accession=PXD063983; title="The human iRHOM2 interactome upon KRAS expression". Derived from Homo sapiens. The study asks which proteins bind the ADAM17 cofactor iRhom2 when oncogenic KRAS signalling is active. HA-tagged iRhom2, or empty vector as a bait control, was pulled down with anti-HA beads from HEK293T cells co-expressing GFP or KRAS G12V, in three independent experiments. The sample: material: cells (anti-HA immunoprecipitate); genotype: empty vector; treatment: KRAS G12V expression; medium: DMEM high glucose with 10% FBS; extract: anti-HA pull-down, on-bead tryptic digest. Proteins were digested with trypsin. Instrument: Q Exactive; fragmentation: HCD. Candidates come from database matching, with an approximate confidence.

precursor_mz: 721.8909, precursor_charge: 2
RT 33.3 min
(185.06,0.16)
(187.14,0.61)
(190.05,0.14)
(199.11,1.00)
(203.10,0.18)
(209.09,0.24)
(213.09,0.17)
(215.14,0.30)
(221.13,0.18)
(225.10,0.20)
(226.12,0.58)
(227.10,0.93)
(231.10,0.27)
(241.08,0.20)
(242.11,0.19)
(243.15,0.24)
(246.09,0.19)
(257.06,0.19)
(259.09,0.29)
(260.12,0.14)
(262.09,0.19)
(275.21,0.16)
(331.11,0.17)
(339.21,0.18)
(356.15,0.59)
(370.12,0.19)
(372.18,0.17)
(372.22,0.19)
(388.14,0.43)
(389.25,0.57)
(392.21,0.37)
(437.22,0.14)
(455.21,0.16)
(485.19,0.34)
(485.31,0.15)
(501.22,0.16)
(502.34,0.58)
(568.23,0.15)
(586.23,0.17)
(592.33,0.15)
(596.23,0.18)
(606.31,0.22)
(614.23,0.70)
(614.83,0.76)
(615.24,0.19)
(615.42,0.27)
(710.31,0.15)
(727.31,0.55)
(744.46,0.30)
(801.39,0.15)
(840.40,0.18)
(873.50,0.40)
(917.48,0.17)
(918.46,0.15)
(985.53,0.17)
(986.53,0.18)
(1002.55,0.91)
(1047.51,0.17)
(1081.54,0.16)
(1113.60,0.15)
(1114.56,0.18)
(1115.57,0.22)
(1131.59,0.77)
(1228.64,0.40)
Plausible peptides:
#1 LTPEEEEILNKK | confident, 99%
Modified residues: none | Chemical formula: C63H107N15O23 | Mass error: +0.6 ppm | Share of listed intensity explained: 53% | Cleavages seen: 9 of 11 | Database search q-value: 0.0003 | Source protein: Small ribosomal subunit protein eS8 (RPS8, P62241) | Location: 129-140 | Precursor neutral mass: 1441.767 Da
Annotated peaks: 187.14 -> a2, 215.14 -> b2, 275.21 -> y2, 356.15 -> internal-PEE, 370.12 -> internal-EEE-H2O, 372.18 -> internal-EEI, 372.22 -> y3-NH3, 388.14 -> internal-EEE, 389.25 -> y3, 485.19 -> internal-PEEE, 485.31 -> y4-NH3, 501.22 -> internal-EEEI, 502.34 -> y4, 606.31 -> y10-NH3 2+, 614.23 -> internal-PEEEE, 614.83 -> y10 2+, 615.42 -> y5, 727.31 -> internal-PEEEEI, 744.46 -> y6, 873.50 -> y7, 1002.55 -> y8, 1114.56 -> y9-NH3, 1115.57 -> y9-NH3 13C, 1131.59 -> y9, 1228.64 -> y10